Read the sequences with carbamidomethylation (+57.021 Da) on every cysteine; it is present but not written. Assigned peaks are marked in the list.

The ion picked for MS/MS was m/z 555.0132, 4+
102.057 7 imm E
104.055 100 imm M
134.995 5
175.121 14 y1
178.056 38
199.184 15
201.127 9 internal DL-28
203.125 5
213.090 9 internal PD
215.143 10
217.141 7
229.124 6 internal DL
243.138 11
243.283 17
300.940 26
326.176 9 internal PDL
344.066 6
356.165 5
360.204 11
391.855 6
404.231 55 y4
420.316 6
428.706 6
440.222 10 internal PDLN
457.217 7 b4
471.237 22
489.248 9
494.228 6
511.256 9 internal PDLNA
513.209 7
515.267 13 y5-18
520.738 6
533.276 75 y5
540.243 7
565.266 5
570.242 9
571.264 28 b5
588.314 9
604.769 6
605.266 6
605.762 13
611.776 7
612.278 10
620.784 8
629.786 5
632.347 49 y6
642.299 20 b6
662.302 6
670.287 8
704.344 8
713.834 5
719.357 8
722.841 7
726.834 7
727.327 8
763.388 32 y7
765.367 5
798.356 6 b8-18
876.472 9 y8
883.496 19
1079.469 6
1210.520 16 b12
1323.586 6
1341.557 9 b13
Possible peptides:
#1 MPDLNASSVEAAMLMVEGTAR plus an aluminium ion in place of three protons (+23.958 Da), site not determined, probability 0.90
Observed mass: 2216.024 Da

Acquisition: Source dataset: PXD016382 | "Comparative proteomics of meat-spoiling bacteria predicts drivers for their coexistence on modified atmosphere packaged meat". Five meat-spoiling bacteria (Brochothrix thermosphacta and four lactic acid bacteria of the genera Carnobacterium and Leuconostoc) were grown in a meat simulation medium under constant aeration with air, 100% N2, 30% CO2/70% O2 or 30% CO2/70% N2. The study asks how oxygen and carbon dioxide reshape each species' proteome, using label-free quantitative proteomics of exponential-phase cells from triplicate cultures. Sample conditions: material: bacterial cells; medium: meat simulation medium; time: exponential growth phase. The protease here was trypsin. How were the spectra acquired? On Q Exactive HF-X, using HCD.